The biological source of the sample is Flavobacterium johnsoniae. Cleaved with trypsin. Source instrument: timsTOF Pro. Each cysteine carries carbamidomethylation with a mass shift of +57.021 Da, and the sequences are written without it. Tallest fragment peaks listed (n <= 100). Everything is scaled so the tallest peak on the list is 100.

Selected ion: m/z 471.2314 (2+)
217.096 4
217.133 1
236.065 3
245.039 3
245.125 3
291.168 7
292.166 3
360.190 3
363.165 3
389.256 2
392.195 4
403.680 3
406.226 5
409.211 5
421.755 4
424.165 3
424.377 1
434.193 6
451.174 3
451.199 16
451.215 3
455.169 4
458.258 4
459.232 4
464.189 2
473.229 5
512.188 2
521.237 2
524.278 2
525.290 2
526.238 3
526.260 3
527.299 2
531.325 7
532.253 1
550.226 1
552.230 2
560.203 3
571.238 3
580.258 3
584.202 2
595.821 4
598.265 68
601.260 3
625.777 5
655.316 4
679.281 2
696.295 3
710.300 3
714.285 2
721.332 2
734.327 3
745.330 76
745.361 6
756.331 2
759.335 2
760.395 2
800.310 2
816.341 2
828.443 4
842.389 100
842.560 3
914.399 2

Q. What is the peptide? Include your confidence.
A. VPFFCGSK
Certainty: 0.99

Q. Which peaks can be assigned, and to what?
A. y4-H2O^2+ (217.096); y3 (291.168); internal-PFF (392.195); y4 (451.199); internal-PFFC (552.230); y5-H2O (580.258); y5 (598.265); y6 (745.330); y7 (842.389)

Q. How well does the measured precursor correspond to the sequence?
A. That is an error of +0.6 ppm, since the calculated m/z is 471.2311.

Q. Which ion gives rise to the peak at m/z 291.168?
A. The annotation at m/z 291.168 is y3, which stands for the last 3 residues (GSK), charge 1+.